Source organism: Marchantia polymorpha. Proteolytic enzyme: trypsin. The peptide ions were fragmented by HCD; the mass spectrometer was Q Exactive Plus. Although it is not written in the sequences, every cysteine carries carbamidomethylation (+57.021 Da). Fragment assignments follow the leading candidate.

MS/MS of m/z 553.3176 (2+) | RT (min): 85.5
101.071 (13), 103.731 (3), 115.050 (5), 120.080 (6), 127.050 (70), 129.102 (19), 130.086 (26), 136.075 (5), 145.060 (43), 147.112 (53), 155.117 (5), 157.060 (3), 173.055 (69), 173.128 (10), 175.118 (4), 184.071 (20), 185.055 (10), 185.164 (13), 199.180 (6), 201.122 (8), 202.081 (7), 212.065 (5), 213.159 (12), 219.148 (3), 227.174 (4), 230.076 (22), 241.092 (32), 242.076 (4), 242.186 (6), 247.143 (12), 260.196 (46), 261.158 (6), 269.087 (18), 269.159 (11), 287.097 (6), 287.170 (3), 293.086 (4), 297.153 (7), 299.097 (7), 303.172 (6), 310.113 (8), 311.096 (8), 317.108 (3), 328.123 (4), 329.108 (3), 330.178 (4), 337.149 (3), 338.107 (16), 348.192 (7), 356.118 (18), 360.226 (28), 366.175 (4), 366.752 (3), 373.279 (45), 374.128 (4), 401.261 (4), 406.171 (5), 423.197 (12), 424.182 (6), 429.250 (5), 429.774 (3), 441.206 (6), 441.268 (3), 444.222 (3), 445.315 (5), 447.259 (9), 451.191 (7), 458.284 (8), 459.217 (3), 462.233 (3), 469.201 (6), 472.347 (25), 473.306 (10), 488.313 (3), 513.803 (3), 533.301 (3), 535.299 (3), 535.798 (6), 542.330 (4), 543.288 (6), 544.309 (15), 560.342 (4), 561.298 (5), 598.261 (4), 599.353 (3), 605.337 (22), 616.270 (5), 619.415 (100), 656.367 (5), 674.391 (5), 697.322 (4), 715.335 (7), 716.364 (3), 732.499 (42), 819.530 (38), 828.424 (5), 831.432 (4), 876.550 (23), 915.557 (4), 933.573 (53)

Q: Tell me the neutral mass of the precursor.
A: 1104.621 Da, found by subtracting 1.00728 from the m/z and multiplying the difference by 2.

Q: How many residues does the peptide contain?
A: 11 residues.

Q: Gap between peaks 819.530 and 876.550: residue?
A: The spacing of 57.020 matches glycine (G), whose residue mass is 57.021.

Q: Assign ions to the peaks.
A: 147.11 is y1; 260.20 is y2; 373.28 is y3; 472.35 is y4; 619.42 is y5; 732.50 is y6; 366.75 is y6(2+); 819.53 is y7; 876.55 is y8; 933.57 is y9; 173.06 is b2; 230.08 is b3; 287.10 is b4; 374.13 is b5; 129.10 is y1-H2O; 130.09 is y1-NH3; 242.19 is y2-H2O; 401.26 is y7-H2O(2+); 429.77 is y8-H2O(2+); 915.56 is y9-H2O; 458.28 is y9-H2O(2+); 212.07 is b3-H2O; 269.09 is b4-H2O; 356.12 is b5-H2O; 469.20 is b6-H2O; 616.27 is b7-H2O; 715.34 is b8-H2O; 828.42 is b9-H2O; 145.06 is a2; 202.08 is a3; 544.31 is precursor-H2O(2+); 115.05 is internal GG; 173.13 is internal SI-CO; 185.16 is internal VL-CO; 199.18 is internal LL-CO; 201.12 is internal SI; 213.16 is internal VL; 219.15 is internal FV-CO; 227.17 is internal LL; 247.14 is internal FV; 261.16 is internal IF; 317.11 is internal DGGS; 330.18 is internal SIF-H2O; 348.19 is internal SIF; 360.23 is internal IFV; 447.26 is internal SIFV; 473.31 is internal IFVL; 120.08 is imm(F)

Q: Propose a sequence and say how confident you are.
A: GDGGSIFVLLK, near certain, 99%

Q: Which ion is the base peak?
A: m/z 619.415: y5, the last 5 residues (FVLLK), charge 1+.

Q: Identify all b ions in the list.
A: b2, b3, b4 and b5.

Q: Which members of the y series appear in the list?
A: y1, y2, y3, y4, y5, y6, y7, y8 and y9.

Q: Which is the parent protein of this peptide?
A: Plastid lipid-associated protein/fibrillin conserved domain-containing protein (AXG93_4605s1020, A0A176WNQ1), residues 303 to 313.